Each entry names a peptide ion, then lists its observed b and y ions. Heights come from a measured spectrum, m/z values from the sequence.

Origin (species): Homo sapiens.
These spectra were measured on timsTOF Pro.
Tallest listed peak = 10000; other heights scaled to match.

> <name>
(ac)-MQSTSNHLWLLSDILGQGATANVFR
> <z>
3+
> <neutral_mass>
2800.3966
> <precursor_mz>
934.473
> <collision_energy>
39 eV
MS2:
322.1874|4497 y2
389.1489|2698 b3
389.7140|5186 y7^2
482.2540|4443 y9^2
535.2987|6401 y4
564.2505|4075 b9^2
567.3067|3174 y11^2
606.3358|5293 y5
620.7926|2751 b10^2
623.8488|6245 y12^2
677.3347|7251 b11^2
681.3622|5713 y13^2
707.3835|5659 y6
720.8506|4021 b12^2
724.8782|4551 y14^2
778.3641|1852 b13^2
778.4206|5342 y7
828.3305|2117 b7
834.9061|9683 b14^2
835.4421|10000 y8
837.9623|476 y16^2
891.4482|3440 b15^2
941.4146|3069 b8
963.5007|1482 y9
1020.5221|6772 y10
1127.4939|3281 b9
1133.6062|6191 y11
1240.5779|3862 b10
1240.6156|3862 b23^2
1353.6620|2380 b11
1555.7209|2169 b13

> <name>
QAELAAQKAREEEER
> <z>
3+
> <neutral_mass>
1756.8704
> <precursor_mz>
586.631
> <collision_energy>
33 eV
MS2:
304.1616|8765 y2
433.2041|3210 y3
442.2296|2407 b4
459.7174|5493 y7^2
587.7942|8579 y9^2
623.3127|4382 y10^2
658.8313|5801 y11^2
691.2893|5430 y5
715.3734|5801 y12^2
779.8947|10000 y13^2
792.3867|7593 b14^2
815.4132|4321 y14^2

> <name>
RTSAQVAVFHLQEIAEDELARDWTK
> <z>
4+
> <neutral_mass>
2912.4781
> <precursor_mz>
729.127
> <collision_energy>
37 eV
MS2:
357.6983|7778 b7^2
434.2398|5557 y3
544.2838|2649 b5
549.2961|7690 b10^2
669.8675|10000 b12^2
714.3893|4614 b7
826.4494|7690 b15^2
852.4154|9399 y14^2
889.4890|5044 y7
908.9574|5728 y15^2
948.4841|5127 b17^2
960.5261|4700 b9
1133.5586|6152 y9
1185.6080|6494 y20^2

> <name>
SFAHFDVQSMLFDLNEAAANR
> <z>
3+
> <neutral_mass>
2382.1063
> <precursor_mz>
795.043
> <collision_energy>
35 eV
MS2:
289.1619|8633 y2
306.1448|7266 b3
360.1990|6836 y3
431.2361|3167 y4
443.2037|5542 b4
502.2732|6763 y5
510.2327|7915 b9^2
560.7727|7051 y10^2
575.7529|9927 b10^2
617.3148|6763 y11^2
631.3158|6978 y6
632.2950|9136 b11^2
705.2991|6689 b6
745.3588|9639 y7
763.3427|8418 b13^2
804.3675|10000 b7
858.4428|3381 y8
876.9061|5684 b15^2
932.4261|5469 b8
941.4274|6333 b16^2
973.4697|7412 y9
1019.4581|4172 b9
1120.5382|4749 y10
1150.4987|3669 b10
1233.6222|1367 y11
1263.5826|3884 b11

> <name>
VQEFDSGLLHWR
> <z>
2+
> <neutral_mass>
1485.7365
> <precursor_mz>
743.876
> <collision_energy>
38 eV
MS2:
228.1343|7158 b2
357.1768|5063 b3
361.1983|3765 y2
498.2572|6235 y3
504.2453|5249 b4
611.3412|10000 y4
619.2722|1543 b5
706.3043|5430 b6
781.4468|4692 y6
868.4788|3828 y7
876.4098|1235 b8
983.5057|5371 y8
1130.5741|4692 y9
1259.6167|2964 y10

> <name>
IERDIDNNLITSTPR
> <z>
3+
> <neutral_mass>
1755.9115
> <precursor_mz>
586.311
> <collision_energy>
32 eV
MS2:
371.6901|10000 b6^2
373.2194|5649 y3
428.7116|5649 b7^2
460.2514|5000 y4
485.7331|9414 b8^2
561.2991|6060 y5
627.3461|3411 b5
674.3832|4766 y6
742.3730|2471 b6
743.3808|5000 b13^2
856.4159|3589 b7
970.4589|4058 b8
1083.5430|3118 b9

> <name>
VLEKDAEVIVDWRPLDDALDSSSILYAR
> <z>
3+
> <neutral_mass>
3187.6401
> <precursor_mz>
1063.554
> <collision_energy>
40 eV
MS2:
585.3243|9214 b5
785.4039|5000 b7
940.0016|4412 b16^2
989.5051|10000 y17^2
1096.5527|6963 y19^2
1096.6249|5195 b10
1190.6052|883 b21^2
1202.6290|4314 y21^2
1277.6372|5391 b23^2
1425.6857|883 y13
1635.8224|883 y15

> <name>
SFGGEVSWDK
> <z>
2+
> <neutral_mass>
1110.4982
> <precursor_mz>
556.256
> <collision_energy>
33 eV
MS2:
235.1077|7764 b2
262.1397|10000 y2
448.2191|7236 y3
535.2511|9893 y4
634.3195|6597 y5
763.3621|6807 y6
820.3835|1170 y7
877.4050|8403 y8